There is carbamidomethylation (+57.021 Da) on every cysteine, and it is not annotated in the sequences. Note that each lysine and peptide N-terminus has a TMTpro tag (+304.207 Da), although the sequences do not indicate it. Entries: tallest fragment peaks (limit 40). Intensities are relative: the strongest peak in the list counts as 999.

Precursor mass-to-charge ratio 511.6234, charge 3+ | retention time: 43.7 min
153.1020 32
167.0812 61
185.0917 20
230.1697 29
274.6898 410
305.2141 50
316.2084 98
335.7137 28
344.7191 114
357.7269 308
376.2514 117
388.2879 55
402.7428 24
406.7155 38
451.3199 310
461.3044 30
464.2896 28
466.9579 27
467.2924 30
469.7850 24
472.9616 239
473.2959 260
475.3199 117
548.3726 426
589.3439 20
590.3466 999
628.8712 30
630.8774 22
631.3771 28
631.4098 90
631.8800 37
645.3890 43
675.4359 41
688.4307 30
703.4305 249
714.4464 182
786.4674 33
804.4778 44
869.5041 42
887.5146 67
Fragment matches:
y1 +K	451.3199
y2 +P	548.3726
y2²⁺	274.6898
b1 +A	376.2514
b2 +V	475.3199
b3 +D	590.3466
b4 +I	703.4305
b5 +T	804.4778
y3-H3PO4	631.4098
y3-H3PO4²⁺	316.2084
y4-H2O²⁺	406.7155
b5-H2O	786.4674
b6-H3PO4	887.5146
a4	675.4359
intact tag	305.2141
Leading candidate: AVDITT[+79.9663]PK
How sure: confident, 99%
Next best: n/a
Modifications: phosphorylation on T6
Theoretical neutral mass: 1531.8508 Da
Share of listed intensity explained: 64%
Backbone bonds with an ion: 7 of 7
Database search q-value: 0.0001
Protein: PC4 and SFRS1-interacting protein (PSIP1, O75475)
Location: 136-143
Taxon: Homo sapiens
Residues the ladder does not order: none

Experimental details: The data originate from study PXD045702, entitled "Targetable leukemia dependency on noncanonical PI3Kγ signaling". The sample was taken from Homo sapiens. Sample details: extract: phosphopeptide enrichment (Fe-NTA). Enzymatic digestion was performed using trypsin. The spectra come from Orbitrap Fusion Lumos, and fragmentation was by HCD.